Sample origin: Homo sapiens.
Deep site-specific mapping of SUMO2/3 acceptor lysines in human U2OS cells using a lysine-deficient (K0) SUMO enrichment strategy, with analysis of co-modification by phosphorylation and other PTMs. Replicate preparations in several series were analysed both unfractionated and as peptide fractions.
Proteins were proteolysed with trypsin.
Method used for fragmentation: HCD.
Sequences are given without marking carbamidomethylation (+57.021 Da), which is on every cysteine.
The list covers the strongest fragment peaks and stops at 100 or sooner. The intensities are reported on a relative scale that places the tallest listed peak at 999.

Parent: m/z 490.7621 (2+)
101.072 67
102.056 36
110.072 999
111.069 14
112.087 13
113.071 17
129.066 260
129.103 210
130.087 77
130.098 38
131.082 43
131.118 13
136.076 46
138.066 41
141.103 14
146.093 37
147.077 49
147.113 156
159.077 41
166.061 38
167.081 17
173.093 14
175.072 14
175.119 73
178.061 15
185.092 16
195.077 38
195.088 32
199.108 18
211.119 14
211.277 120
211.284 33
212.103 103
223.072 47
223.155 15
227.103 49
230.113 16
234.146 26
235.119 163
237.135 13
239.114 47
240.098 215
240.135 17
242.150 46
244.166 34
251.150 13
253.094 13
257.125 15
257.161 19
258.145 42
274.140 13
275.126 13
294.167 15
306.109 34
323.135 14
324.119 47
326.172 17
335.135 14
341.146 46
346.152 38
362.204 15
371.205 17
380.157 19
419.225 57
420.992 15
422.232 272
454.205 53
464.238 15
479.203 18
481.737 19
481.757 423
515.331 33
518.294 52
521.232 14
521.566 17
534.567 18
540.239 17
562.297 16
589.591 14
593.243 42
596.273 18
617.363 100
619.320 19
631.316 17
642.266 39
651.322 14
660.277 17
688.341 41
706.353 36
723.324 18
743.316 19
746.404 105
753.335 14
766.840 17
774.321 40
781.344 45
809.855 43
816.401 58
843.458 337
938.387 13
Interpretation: HPEVVGSQK - 99%
Mods: none
Molecular formula: C42H69N13O14
Calculated mass: 979.5087 Da
Matched intensity: 58%
Protein: Zinc finger BED domain-containing protein 4 (ZBED4, O75132)
Fragment ions: {"147.113": "y1", "362.204": "y3", "419.225": "y4", "518.294": "y5", "617.363": "y6", "746.404": "y7", "843.458": "y8", "422.232": "y8 2+", "235.119": "b2", "562.297": "b5", "619.320": "b6", "706.353": "b7", "129.103": "y1-H2O", "130.087": "y1-NH3", "257.161": "y2-H2O", "258.145": "y2-NH3", "346.152": "b3-H2O", "688.341": "b7-H2O", "816.401": "b8-H2O", "481.757": "precursor-H2O 2+", "199.108": "internal PE-CO", "227.103": "internal PE", "326.172": "internal PEV", "101.072": "immonium Q", "102.056": "immonium E", "110.072": "immonium H"}